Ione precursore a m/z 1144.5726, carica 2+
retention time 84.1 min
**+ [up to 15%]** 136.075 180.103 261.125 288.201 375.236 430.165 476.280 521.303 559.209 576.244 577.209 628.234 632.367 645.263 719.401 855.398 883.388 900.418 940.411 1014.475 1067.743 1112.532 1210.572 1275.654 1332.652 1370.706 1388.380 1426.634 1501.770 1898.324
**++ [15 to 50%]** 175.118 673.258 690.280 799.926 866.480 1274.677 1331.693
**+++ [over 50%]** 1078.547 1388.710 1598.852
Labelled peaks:
y1: 175.118
y2: 288.201
y3: 375.236
y4: 476.280
y6: 632.367
y7: 719.401
y8: 866.480
y10: 1078.547
y12: 1274.677
y13: 1331.693
y14: 1388.710
y15: 1501.770
y16: 1598.852
y16^2+: 799.926
b2: 261.125
b5: 576.244
b6: 690.280
b8: 900.418
b10: 1014.475
b12: 1210.572
y14-18: 1370.706
b5-17: 559.209
b6-17: 673.258
b8-17: 883.388
b9-17: 940.411
internal-SNNN: 430.165
internal-PIGGPV: 521.303
Suggested sequence: IM[Oxidation]SNNNPIGGPVPDFSGVTSIR [99%]
Theoretical neutral mass: 2287.1267 Da
Precursor error: +1.7 ppm
Matched intensity: 87%
Bond coverage: 15 of 21
Taxon: Marchantia polymorpha

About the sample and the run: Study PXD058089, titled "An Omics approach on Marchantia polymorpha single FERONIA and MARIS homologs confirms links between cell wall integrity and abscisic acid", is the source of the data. Sample: Marchantia polymorpha. The sample: run type: fraction series; material: thallus with rhizoids; pooled conditions: Tak-1, Tak-2, Mpfer-1, Mpmri-1; extract: strong cation exchange fractionation; fraction: SCX fraction 6. Proteins were digested with trypsin. Spectra were recorded on Q Exactive Plus using HCD fragmentation.